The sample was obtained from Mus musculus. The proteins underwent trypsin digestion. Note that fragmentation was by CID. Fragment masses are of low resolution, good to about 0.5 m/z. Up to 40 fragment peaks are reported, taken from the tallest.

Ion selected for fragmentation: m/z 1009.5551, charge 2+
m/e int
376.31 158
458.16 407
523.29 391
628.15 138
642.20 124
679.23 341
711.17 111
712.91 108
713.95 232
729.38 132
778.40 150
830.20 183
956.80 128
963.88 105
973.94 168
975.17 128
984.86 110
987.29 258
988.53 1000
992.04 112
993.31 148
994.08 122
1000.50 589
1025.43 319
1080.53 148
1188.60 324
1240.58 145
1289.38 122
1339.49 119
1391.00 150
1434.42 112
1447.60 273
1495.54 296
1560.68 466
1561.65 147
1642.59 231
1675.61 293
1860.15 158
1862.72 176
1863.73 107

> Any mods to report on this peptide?
Yes. What should be reported: a TMT 6/10/11-plex tag on the N-terminus, carbamidomethylation on C9 and a TMT 6/10/11-plex tag on K14.

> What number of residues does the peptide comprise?
The peptide is 14 residues long.

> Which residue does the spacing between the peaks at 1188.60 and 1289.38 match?
Gap of 100.78 observed, consistent with residue mass 101.05 for threonine (T).

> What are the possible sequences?
[TMT6plex]-IDLGTTYSC[Carbamidomethyl]VGVFK[TMT6plex]
Assignment confidence: very high, 99%
Not ruled out: -

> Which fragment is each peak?
- precursor-H2O++, 1000.50
- y12, 1560.68
- b2, 458.16
- y2, 523.29
- y4, 679.23
- y8, 1188.60
- y7, 1025.43
- b12, 1495.54
- y13, 1675.61
- y11, 1447.60
- b13, 1642.59
- b6, 830.20
- y1, 376.31
- y5, 778.40
- b8, 1080.53
- b7, 993.31
- y12 isotope, 1561.65
- b9, 1240.58
- b4, 628.15
- b5, 729.38
- y9, 1289.38
- b10, 1339.49
- b5-H2O, 711.17